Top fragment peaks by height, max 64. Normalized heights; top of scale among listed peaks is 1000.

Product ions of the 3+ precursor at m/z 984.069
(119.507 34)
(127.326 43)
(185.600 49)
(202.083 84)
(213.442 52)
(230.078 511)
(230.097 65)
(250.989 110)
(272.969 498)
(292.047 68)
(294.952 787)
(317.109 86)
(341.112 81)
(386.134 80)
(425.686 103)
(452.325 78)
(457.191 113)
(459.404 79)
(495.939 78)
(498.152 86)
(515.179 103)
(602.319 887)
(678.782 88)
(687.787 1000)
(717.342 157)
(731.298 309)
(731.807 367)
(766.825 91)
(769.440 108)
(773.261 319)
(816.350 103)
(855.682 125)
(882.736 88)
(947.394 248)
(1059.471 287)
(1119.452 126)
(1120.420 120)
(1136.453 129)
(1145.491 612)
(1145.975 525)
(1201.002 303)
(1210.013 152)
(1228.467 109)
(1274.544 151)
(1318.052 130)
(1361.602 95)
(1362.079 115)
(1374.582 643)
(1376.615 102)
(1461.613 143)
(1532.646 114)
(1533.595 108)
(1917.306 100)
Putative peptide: DNSSEQGDGLDNSVASPGTGDDDDPDKDK, probability 90%
PTMs: none; Molecular formula: C114H176N34O58; Calculated mass: 2949.1868 Da; Share of listed intensity explained: 54%; Cleavages seen: 12 of 28; Protein's organism: Homo sapiens; Measured neutral mass: 2949.185 Da; Order taken from the database: D1-N2, S4-Q6, G7-D8, G9-S13, P17-T19, G20-D21, P25-K29
Marked peaks:
(119.507 34) <?>
(127.326 43) <?>
(185.600 49) <?>
(202.083 84) <a(2)>
(213.442 52) <?>
(230.078 511) <b(2)>
(230.097 65) <?>
(250.989 110) <?>
(272.969 498) <?>
(292.047 68) <?>
(294.952 787) <?>
(317.109 86) <b(3)>
(341.112 81) <?>
(386.134 80) <b(4)-H2O>
(425.686 103) <?>
(452.325 78) <?>
(457.191 113) <?>
(459.404 79) <?>
(495.939 78) <?>
(498.152 86) <?>
(515.179 103) <b(5)-H2O>
(602.319 887) <y(5)>
(678.782 88) <y(13)-H2O²⁺>
(687.787 1000) <y(13)²⁺>
(717.342 157) <y(6)>
(731.298 309) <y(14)²⁺>
(731.807 367) <?>
(766.825 91) <y(15)²⁺>
(769.440 108) <?>
(773.261 319) <?>
(816.350 103) <y(16)²⁺>
(855.682 125) <?>
(882.736 88) <?>
(947.394 248) <y(8)>
(1059.471 287) <y(21)²⁺>
(1119.452 126) <y(10)>
(1120.420 120) <?>
(1136.453 129) <?>
(1145.491 612) <y(23)²⁺>
(1145.975 525) <?>
(1201.002 303) <y(24)-NH3²⁺>
(1210.013 152) <?>
(1228.467 109) <?>
(1274.544 151) <?>
(1318.052 130) <?>
(1361.602 95) <?>
(1362.079 115) <?>
(1374.582 643) <y(13)>
(1376.615 102) <?>
(1461.613 143) <y(14)>
(1532.646 114) <y(15)>
(1533.595 108) <?>
(1917.306 100) <?>

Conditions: Species: Homo sapiens. Fragmentation was carried out by HCD.